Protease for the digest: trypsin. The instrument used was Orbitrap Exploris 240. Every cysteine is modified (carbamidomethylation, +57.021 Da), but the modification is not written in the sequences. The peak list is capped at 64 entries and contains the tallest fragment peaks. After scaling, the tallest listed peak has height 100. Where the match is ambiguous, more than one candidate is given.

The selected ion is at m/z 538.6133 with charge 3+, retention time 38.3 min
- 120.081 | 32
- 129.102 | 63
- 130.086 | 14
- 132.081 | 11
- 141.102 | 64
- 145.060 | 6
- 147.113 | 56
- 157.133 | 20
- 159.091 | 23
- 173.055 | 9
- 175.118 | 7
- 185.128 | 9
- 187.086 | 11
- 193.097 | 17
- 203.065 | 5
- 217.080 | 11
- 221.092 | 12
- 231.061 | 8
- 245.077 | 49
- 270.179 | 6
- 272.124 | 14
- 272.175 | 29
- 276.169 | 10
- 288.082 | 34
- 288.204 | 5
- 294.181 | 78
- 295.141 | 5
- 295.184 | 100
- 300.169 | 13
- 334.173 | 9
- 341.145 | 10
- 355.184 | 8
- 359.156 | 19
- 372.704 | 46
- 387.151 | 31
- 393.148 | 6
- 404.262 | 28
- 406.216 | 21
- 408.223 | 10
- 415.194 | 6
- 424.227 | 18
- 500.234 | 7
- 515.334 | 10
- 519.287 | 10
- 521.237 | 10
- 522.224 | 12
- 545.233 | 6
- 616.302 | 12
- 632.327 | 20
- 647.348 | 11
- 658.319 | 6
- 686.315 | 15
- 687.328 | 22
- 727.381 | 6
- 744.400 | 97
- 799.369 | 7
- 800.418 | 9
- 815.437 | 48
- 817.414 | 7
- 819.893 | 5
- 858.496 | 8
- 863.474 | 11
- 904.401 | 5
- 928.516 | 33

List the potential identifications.
LWDDGVIAPQDTRK (prob. 99%)

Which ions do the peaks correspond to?
* 129.102 = y1-H2O
* 130.086 = y1-NH3
* 147.113 = y1
* 159.091 = Imm-W
* 270.179 = internal GVI
* 272.124 = internal DGV
* 272.175 = a2
* 288.082 = internal DDG
* 300.169 = b2
* 341.145 = internal PQD
* 372.704 = y6^2
* 387.151 = internal DDGV
* 404.262 = y3
* 408.223 = y7^2
* 415.194 = b3
* 519.287 = y4
* 647.348 = y5
* 658.319 = a6
* 686.315 = b6
* 744.400 = y6
* 815.437 = y7
* 928.516 = y8

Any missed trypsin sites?
1 altogether: after R13.